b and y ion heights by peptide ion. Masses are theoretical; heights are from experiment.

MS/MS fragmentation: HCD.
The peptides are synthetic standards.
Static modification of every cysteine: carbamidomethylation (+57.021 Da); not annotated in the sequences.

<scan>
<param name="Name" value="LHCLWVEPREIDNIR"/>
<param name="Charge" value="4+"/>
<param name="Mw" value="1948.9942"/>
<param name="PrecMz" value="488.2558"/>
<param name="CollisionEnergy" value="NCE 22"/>
<peakList>
<Peak mz="175.119" intensity="1" assignment="y1+"/>
<Peak mz="251.150" intensity="3" assignment="b2+"/>
<Peak mz="288.203" intensity="1" assignment="y2+"/>
<Peak mz="338.189" intensity="3" assignment="y8+++"/>
<Peak mz="355.676" intensity="28" assignment="b5++"/>
<Peak mz="402.246" intensity="5" assignment="y3+"/>
<Peak mz="405.210" intensity="7" assignment="b6++"/>
<Peak mz="411.181" intensity="5" assignment="b3+"/>
<Peak mz="414.226" intensity="3" assignment="y10+++"/>
<Peak mz="469.731" intensity="3" assignment="b7++"/>
<Peak mz="476.253" intensity="3" assignment="y11+++"/>
<Peak mz="506.780" intensity="100" assignment="y8++"/>
<Peak mz="517.273" intensity="3" assignment="y4+"/>
<Peak mz="524.265" intensity="20" assignment="b4+"/>
<Peak mz="571.302" intensity="72" assignment="y9++"/>
<Peak mz="612.977" intensity="1" assignment="y14+++"/>
<Peak mz="620.836" intensity="100" assignment="y10++"/>
<Peak mz="660.830" intensity="1" assignment="b10++"/>
<Peak mz="710.344" intensity="23" assignment="b5+"/>
<Peak mz="713.875" intensity="7" assignment="y11++"/>
<Peak mz="774.885" intensity="1" assignment="b12++"/>
<Peak mz="809.413" intensity="8" assignment="b6+"/>
</peakList>
</scan>

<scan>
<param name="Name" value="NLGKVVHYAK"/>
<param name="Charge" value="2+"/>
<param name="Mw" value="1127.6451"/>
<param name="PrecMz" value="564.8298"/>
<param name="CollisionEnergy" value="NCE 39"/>
<peakList>
<Peak mz="147.113" intensity="73" assignment="y1+"/>
<Peak mz="218.150" intensity="65" assignment="y2+"/>
<Peak mz="228.134" intensity="65" assignment="b2+"/>
<Peak mz="374.727" intensity="9" assignment="b7++"/>
<Peak mz="381.213" intensity="56" assignment="y3+"/>
<Peak mz="451.266" intensity="13" assignment="y8++"/>
<Peak mz="507.808" intensity="13" assignment="y9++"/>
<Peak mz="512.319" intensity="14" assignment="b5+"/>
<Peak mz="518.272" intensity="92" assignment="y4+"/>
<Peak mz="617.341" intensity="60" assignment="y5+"/>
<Peak mz="748.446" intensity="13" assignment="b7+"/>
<Peak mz="844.504" intensity="9" assignment="y7+"/>
<Peak mz="901.525" intensity="100" assignment="y8+"/>
</peakList>
</scan>

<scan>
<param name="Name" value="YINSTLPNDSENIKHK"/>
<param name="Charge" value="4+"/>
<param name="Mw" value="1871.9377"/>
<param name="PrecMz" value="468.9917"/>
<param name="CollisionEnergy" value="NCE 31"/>
<peakList>
<Peak mz="147.113" intensity="18" assignment="y1+"/>
<Peak mz="277.155" intensity="20" assignment="b2+"/>
<Peak mz="284.172" intensity="26" assignment="y2+"/>
<Peak mz="320.200" intensity="2" assignment="y5++"/>
<Peak mz="362.184" intensity="2" assignment="y9+++"/>
<Peak mz="391.198" intensity="30" assignment="b3+"/>
<Peak mz="394.535" intensity="44" assignment="y10+++"/>
<Peak mz="412.267" intensity="11" assignment="y3+"/>
<Peak mz="428.238" intensity="8" assignment="y7++"/>
<Peak mz="432.230" intensity="2" assignment="y11+++"/>
<Peak mz="478.230" intensity="5" assignment="b4+"/>
<Peak mz="485.751" intensity="14" assignment="y8++"/>
<Peak mz="525.351" intensity="3" assignment="y4+"/>
<Peak mz="542.773" intensity="28" assignment="y9++"/>
<Peak mz="579.277" intensity="9" assignment="b5+"/>
<Peak mz="591.299" intensity="100" assignment="y10++"/>
<Peak mz="639.394" intensity="7" assignment="y5+"/>
<Peak mz="647.841" intensity="3" assignment="y11++"/>
<Peak mz="692.361" intensity="3" assignment="b6+"/>
<Peak mz="768.436" intensity="6" assignment="y6+"/>
<Peak mz="855.468" intensity="12" assignment="y7+"/>
<Peak mz="970.495" intensity="13" assignment="y8+"/>
<Peak mz="1084.538" intensity="8" assignment="y9+"/>
</peakList>
</scan>

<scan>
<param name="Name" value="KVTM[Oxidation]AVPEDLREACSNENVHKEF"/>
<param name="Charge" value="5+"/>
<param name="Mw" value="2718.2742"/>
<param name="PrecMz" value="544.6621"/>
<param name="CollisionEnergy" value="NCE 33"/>
<peakList>
<Peak mz="166.086" intensity="30" assignment="y1+"/>
<Peak mz="228.171" intensity="4" assignment="b2+"/>
<Peak mz="238.631" intensity="20" assignment="b4++"/>
<Peak mz="274.149" intensity="8" assignment="b5++"/>
<Peak mz="280.645" intensity="2" assignment="y4++"/>
<Peak mz="295.129" intensity="2" assignment="y2+"/>
<Peak mz="323.683" intensity="3" assignment="b6++"/>
<Peak mz="329.218" intensity="11" assignment="b3+"/>
<Peak mz="330.179" intensity="2" assignment="y5++"/>
<Peak mz="387.201" intensity="3" assignment="y6++"/>
<Peak mz="423.224" intensity="23" assignment="y3+"/>
<Peak mz="451.722" intensity="2" assignment="y7++"/>
<Peak mz="476.254" intensity="37" assignment="b4+"/>
<Peak mz="508.743" intensity="2" assignment="y8++"/>
<Peak mz="539.597" intensity="4" assignment="b14+++"/>
<Peak mz="547.291" intensity="100" assignment="b5+"/>
<Peak mz="552.259" intensity="3" assignment="y9++"/>
<Peak mz="560.283" intensity="20" assignment="y4+"/>
<Peak mz="578.274" intensity="8" assignment="y14+++"/>
<Peak mz="616.616" intensity="3" assignment="y15+++"/>
<Peak mz="632.275" intensity="2" assignment="y10++"/>
<Peak mz="646.359" intensity="8" assignment="b6+"/>
<Peak mz="659.351" intensity="4" assignment="y5+"/>
<Peak mz="659.630" intensity="4" assignment="y16+++"/>
<Peak mz="691.981" intensity="70" assignment="y17+++"/>
<Peak mz="773.394" intensity="6" assignment="y6+"/>
<Peak mz="866.907" intensity="5" assignment="y14++"/>
<Peak mz="902.437" intensity="3" assignment="y7+"/>
<Peak mz="924.421" intensity="9" assignment="y15++"/>
<Peak mz="988.942" intensity="8" assignment="y16++"/>
<Peak mz="1103.512" intensity="2" assignment="y9+"/>
</peakList>
</scan>

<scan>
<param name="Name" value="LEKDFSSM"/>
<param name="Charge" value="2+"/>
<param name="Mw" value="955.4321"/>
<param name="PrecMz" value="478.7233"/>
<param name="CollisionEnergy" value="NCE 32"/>
<peakList>
<Peak mz="150.058" intensity="100" assignment="y1+"/>
<Peak mz="237.090" intensity="52" assignment="y2+"/>
<Peak mz="243.134" intensity="18" assignment="b2+"/>
<Peak mz="324.122" intensity="4" assignment="y3+"/>
<Peak mz="371.229" intensity="2" assignment="b3+"/>
<Peak mz="471.191" intensity="2" assignment="y4+"/>
<Peak mz="486.256" intensity="13" assignment="b4+"/>
<Peak mz="586.218" intensity="3" assignment="y5+"/>
<Peak mz="633.324" intensity="8" assignment="b5+"/>
<Peak mz="714.313" intensity="51" assignment="y6+"/>
<Peak mz="720.356" intensity="10" assignment="b6+"/>
<Peak mz="807.388" intensity="8" assignment="b7+"/>
<Peak mz="843.355" intensity="29" assignment="y7+"/>
</peakList>
</scan>

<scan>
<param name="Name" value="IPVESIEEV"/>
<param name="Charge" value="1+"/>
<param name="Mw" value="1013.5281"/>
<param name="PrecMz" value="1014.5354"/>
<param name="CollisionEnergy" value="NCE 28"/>
<peakList>
<Peak mz="211.144" intensity="21" assignment="b2+"/>
<Peak mz="247.129" intensity="6" assignment="y2+"/>
<Peak mz="310.213" intensity="14" assignment="b3+"/>
<Peak mz="439.255" intensity="56" assignment="b4+"/>
<Peak mz="526.287" intensity="100" assignment="b5+"/>
<Peak mz="639.371" intensity="43" assignment="b6+"/>
<Peak mz="705.330" intensity="7" assignment="y6+"/>
<Peak mz="768.414" intensity="85" assignment="b7+"/>
<Peak mz="897.456" intensity="57" assignment="b8+"/>
<Peak mz="901.451" intensity="41" assignment="y8+"/>
</peakList>
</scan>

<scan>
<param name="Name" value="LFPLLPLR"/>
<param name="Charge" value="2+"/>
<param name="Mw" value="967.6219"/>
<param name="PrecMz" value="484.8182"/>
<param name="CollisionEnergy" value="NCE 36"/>
<peakList>
<Peak mz="175.119" intensity="19" assignment="y1+"/>
<Peak mz="249.674" intensity="1" assignment="y4++"/>
<Peak mz="261.160" intensity="6" assignment="b2+"/>
<Peak mz="288.203" intensity="1" assignment="y2+"/>
<Peak mz="354.742" intensity="25" assignment="y6++"/>
<Peak mz="358.213" intensity="1" assignment="b3+"/>
<Peak mz="385.256" intensity="66" assignment="y3+"/>
<Peak mz="428.276" intensity="1" assignment="y7++"/>
<Peak mz="498.340" intensity="83" assignment="y4+"/>
<Peak mz="611.424" intensity="62" assignment="y5+"/>
<Peak mz="708.477" intensity="100" assignment="y6+"/>
<Peak mz="855.545" intensity="1" assignment="y7+"/>
</peakList>
</scan>